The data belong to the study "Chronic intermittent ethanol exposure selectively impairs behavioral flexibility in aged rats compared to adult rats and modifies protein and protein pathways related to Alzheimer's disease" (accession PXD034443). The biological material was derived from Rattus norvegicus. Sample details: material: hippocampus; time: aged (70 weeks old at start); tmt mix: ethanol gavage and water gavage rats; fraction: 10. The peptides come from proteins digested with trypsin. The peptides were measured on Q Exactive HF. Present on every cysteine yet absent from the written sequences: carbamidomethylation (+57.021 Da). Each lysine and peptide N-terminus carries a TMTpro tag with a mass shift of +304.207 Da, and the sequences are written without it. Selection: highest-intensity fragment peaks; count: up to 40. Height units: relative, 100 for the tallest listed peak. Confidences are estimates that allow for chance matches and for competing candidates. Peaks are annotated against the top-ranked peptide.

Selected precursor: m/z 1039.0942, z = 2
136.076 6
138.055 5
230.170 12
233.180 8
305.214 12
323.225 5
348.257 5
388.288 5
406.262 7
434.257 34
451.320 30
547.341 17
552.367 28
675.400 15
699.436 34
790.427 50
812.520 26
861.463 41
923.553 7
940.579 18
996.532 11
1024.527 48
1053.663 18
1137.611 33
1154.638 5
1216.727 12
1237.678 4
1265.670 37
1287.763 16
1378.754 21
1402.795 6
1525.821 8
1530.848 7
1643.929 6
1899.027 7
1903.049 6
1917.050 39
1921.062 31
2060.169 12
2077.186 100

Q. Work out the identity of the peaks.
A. {"451.32": "y1", "552.37": "y2", "699.44": "y3", "812.52": "y4", "940.58": "y5", "1053.66": "y6", "1216.73": "y7", "1287.76": "y8", "1402.80": "y9", "1530.85": "y10", "1643.93": "y11", "434.26": "b1", "547.34": "b2", "675.40": "b3", "790.43": "b4", "861.46": "b5", "1024.53": "b6", "1137.61": "b7", "1265.67": "b8", "1378.75": "b9", "1525.82": "b10", "923.55": "y5-NH3", "406.26": "a1", "996.53": "a6", "1237.68": "a8", "2077.19": "precursor", "136.08": "imm(Y)", "305.21": "tag ion"}

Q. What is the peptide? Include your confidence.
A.
- EIQDAYLQLFTK - 99%

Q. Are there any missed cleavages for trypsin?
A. Zero.

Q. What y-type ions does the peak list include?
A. y1, y2, y3, y4, y5, y6, y7, y8, y9, y10 and y11.